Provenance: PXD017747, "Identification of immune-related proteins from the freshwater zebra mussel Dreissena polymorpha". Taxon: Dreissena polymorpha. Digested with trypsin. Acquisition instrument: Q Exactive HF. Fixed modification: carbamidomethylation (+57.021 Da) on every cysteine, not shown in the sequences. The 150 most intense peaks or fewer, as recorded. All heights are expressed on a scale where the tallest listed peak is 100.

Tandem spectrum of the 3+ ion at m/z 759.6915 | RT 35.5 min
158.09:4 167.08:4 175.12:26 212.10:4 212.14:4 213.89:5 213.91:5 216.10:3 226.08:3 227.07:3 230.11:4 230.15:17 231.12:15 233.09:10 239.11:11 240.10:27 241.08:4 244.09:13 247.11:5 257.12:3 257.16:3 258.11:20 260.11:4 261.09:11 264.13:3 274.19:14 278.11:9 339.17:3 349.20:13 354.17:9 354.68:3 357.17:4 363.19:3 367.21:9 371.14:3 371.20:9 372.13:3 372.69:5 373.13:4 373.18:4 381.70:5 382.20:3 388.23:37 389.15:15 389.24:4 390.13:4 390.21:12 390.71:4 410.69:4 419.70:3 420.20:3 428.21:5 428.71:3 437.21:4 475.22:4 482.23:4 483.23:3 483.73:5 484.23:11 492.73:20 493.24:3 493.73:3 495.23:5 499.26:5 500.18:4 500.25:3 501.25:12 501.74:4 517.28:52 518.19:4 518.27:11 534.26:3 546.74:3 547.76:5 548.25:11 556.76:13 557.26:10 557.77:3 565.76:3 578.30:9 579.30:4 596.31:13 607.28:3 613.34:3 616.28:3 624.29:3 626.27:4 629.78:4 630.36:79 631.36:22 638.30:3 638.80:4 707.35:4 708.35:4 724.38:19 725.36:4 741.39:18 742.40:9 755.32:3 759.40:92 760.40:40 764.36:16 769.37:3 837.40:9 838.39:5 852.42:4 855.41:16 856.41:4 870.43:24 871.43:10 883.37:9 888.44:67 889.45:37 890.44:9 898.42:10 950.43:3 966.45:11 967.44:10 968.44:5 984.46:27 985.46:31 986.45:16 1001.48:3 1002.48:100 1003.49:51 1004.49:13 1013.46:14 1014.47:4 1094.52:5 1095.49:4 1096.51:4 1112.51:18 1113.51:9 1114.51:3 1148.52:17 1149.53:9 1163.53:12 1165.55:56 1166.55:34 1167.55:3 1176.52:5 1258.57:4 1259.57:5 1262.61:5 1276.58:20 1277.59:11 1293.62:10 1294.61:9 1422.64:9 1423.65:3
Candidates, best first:
1. TKHTQQMEQYNEELENVR, probability 99%
Mods: none | Formula: C94H149N29O35S | Precursor error: +1.5 ppm | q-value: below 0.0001 | Observed mass: 2276.053 Da | Stretches of unproven order: T1-K2, T4-Q5
Peak annotations: y1 at 175.12, y2 at 274.19, y3 at 388.23, y4 at 517.28, y5 at 630.36, y7 at 888.44, y8 at 1002.48, y9 at 1165.55, y10 at 1293.62, y11 at 1422.64, b2 at 230.15, b3 at 367.21, b5 at 596.31, b6 at 724.38, b7 at 855.41, b7(2+) at 428.21, b8 at 984.46, b8(2+) at 492.73, b9 at 1112.51, b9(2+) at 556.76, y1-NH3 at 158.09, y2-NH3 at 257.16, y3-NH3 at 371.20, y4-H2O at 499.26, y4-NH3 at 500.25, y5-NH3 at 613.34, y6-H2O at 741.39, y7-H2O at 870.43, y8-NH3 at 985.46, y9-NH3 at 1148.52, y10-NH3 at 1276.58, y10-NH3(2+) at 638.80, b2-H2O at 212.14, b3-H2O at 349.20, b5-H2O at 578.30, b5-NH3 at 579.30, b6-NH3 at 707.35, b6-NH3(2+) at 354.17, b7-H2O at 837.40, b7-NH3 at 838.39, b7-NH3(2+) at 419.70, b8-H2O at 966.45, b8-NH3 at 967.44, b8-H2O(2+) at 483.73, b8-NH3(2+) at 484.23, b9-H2O at 1094.52, b9-NH3 at 1095.49, b9-H2O(2+) at 547.76, b9-NH3(2+) at 548.25, b10-NH3 at 1258.57, b10-NH3(2+) at 629.78, int TQ-H2O at 212.10, int NE-CO at 216.10, int NE-H2O at 226.08, int TQ at 230.11, int ME-CO at 233.09, int HT at 239.11, int EQ-H2O at 240.10, int NE at 244.09, int QQ at 257.12, int EQ at 258.11, int QM at 260.11, int ME at 261.09, int YN at 278.11, int LEN-H2O at 339.17, int LEN at 357.17, int QME-H2O at 371.14, int NEE at 373.13, int QME at 389.15, int HTQQ at 495.23, y3 isotope at 389.24, b7(2+) isotope at 428.71, b8(2+) isotope at 493.24, y4 isotope at 518.27, b9(2+) isotope at 557.26, b9(2+) 2nd isotope at 557.77, y5 isotope at 631.36, y6-H2O isotope at 742.40, y7 isotope at 889.45, b8-NH3 isotope at 968.44, y8-NH3 isotope at 986.45, y8 isotope at 1003.49, y8 2nd isotope at 1004.49, b9-NH3 isotope at 1096.51, b9 isotope at 1113.51, b9 2nd isotope at 1114.51, y9-NH3 isotope at 1149.53, y9 isotope at 1166.55, y9 2nd isotope at 1167.55, b10-NH3 isotope at 1259.57, y10-NH3 isotope at 1277.59, y10 isotope at 1294.61, y11 isotope at 1423.65